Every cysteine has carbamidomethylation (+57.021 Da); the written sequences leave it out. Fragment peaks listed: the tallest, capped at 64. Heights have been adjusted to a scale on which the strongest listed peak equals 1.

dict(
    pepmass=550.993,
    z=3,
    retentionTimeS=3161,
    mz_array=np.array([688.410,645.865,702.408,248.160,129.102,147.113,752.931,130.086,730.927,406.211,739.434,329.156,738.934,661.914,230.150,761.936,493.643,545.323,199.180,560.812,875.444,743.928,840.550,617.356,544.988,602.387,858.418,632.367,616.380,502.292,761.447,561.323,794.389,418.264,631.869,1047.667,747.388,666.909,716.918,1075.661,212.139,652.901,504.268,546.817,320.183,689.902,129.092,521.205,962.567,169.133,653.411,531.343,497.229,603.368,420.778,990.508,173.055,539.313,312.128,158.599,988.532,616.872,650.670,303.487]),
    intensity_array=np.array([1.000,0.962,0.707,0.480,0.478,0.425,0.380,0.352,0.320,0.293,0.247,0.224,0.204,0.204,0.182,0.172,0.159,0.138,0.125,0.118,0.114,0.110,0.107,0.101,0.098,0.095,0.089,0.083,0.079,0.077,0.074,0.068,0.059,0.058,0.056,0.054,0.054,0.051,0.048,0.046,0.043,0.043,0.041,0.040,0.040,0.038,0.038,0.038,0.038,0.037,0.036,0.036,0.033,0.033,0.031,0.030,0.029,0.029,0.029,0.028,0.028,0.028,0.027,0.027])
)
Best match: GDRPATGRPVLLGITK
Assignment confidence: very strong, 99%
Mods: none
Molecular formula: C72H127N23O21
Theoretical neutral mass: 1649.9577 Da
Backbone bonds with an ion: 9 of 15
Source protein: DNA-directed RNA polymerase subunit beta' (rpoC, A0ABM5M3F4)
Residues: 1110-1125
Observed mass: 1649.957 Da
Peak annotations: b13^2+ at 645.865, b14^2+ at 702.408, y2 at 248.160, y1-H2O at 129.102, y1 at 147.113, b15^2+ at 752.931, y1-NH3 at 130.086, b8^2+ at 406.211, b3 at 329.156, y13^2+ at 661.914, y2-H2O at 230.150, y14^3+ at 493.643, p-NH3^3+ at 545.323, b11^2+ at 560.812, b15-H2O^2+ at 743.928, y8 at 840.550, b12^2+ at 617.356, p-H2O^3+ at 544.988, b8-NH3 at 794.389, y4 at 418.264, y13-H2O^2+ at 652.901, b10^2+ at 504.268, y5 at 531.343, y8^2+ at 420.778, b10-NH3 at 990.508, b2 at 173.055, b3-NH3 at 312.128

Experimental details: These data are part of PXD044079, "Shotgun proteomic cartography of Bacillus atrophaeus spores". Species: Bacillus atrophaeus ATCC 9372. Proteolytic enzyme: trypsin. Analysis was carried out on Q Exactive HF.